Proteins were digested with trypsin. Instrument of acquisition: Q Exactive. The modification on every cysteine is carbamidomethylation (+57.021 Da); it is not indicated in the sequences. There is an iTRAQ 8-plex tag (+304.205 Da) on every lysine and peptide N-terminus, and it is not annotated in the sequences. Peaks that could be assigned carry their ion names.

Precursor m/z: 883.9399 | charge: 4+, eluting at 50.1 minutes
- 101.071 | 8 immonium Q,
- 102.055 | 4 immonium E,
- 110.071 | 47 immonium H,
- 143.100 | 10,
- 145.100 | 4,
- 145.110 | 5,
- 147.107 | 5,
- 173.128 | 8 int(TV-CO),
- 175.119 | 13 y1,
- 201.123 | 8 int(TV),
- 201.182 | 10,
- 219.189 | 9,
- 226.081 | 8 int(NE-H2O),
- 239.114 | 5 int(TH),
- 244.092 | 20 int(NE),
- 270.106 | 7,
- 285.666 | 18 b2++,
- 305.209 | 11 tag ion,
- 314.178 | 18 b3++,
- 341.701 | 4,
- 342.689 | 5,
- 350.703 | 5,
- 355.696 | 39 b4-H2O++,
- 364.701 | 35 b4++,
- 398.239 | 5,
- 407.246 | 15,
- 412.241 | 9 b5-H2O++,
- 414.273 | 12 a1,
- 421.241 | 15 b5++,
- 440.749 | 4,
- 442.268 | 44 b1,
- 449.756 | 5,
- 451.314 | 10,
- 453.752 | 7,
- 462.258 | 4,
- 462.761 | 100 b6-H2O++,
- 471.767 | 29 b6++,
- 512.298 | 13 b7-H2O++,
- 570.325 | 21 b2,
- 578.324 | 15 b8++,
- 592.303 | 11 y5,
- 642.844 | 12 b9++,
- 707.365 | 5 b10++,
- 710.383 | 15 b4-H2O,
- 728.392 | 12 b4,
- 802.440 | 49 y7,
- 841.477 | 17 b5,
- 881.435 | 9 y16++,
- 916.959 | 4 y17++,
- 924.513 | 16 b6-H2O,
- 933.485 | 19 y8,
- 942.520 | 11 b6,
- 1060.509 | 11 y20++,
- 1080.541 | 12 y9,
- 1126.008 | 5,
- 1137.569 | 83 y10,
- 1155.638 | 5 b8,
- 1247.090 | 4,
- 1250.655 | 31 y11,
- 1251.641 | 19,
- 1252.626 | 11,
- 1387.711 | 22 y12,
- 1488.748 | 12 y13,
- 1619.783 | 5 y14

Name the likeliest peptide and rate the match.
HQGTITVNEEGTEAAAMTHIGFMPLSTQTR (99%)